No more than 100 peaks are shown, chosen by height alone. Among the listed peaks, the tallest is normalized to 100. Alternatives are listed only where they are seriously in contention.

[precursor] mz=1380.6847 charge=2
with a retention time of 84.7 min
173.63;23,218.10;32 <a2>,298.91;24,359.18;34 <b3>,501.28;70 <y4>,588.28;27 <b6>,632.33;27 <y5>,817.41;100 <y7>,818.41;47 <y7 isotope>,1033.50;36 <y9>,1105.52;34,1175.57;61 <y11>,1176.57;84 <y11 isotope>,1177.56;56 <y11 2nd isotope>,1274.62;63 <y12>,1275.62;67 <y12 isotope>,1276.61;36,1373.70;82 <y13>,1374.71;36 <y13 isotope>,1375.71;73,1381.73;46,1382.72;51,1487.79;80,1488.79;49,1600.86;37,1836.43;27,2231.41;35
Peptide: NMITGAAQMDGAIIVVAATDGQMPQTR (90%)
Monoisotopic mass: 2759.3405 Da; Mass error: +5.2 ppm; Intensity explained: 61%; Bonds covered: 9 of 26; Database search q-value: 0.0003; Neutral mass: 2759.355 Da; Stretches of unproven order: N1-I3, T4-A6, A7-I14, T19-D20, G21-Q22, P24-R27

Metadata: Sampled organism(s): Saccharomyces cerevisiae. Experimental condition: material: mitochondria; genotype: fmp40 deletion; method: Orbitrap Exploris 480, DDA positive mode. Proteolysis was carried out with trypsin. Tandem mass spectra were obtained by HCD.